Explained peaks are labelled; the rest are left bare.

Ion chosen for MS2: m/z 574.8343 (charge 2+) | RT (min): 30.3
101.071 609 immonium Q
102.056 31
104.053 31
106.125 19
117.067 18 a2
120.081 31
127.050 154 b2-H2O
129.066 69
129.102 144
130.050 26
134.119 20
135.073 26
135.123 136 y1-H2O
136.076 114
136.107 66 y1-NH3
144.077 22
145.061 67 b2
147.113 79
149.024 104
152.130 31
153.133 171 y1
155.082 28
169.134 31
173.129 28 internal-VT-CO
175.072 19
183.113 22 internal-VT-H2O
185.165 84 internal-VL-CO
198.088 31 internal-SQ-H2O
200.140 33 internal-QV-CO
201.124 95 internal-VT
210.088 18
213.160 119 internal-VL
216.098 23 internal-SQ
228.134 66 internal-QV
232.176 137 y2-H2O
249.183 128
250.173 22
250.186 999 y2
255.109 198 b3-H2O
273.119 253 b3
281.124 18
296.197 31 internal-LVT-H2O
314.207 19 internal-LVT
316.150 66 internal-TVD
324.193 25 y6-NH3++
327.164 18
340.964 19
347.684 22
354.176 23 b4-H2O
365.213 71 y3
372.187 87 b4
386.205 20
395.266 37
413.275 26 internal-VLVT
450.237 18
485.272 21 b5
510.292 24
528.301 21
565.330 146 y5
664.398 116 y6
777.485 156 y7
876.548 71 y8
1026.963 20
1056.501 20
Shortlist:
1) GSQVLVTVDPK[Label:13C(6)] [99%]
Chemical formula: C44[13C]6H87N13O17
Error: -0.3 ppm
Intensity explained: 77%
Bond coverage: 8 of 10
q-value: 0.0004
Protein's organism: Mus musculus
Neutral mass: 1147.654 Da

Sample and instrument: The material is from Mus musculus. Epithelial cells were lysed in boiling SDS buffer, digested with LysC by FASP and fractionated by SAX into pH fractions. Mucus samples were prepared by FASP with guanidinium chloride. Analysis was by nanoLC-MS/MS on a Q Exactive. Sample conditions: treatment: germ-free. Method used for fragmentation: HCD.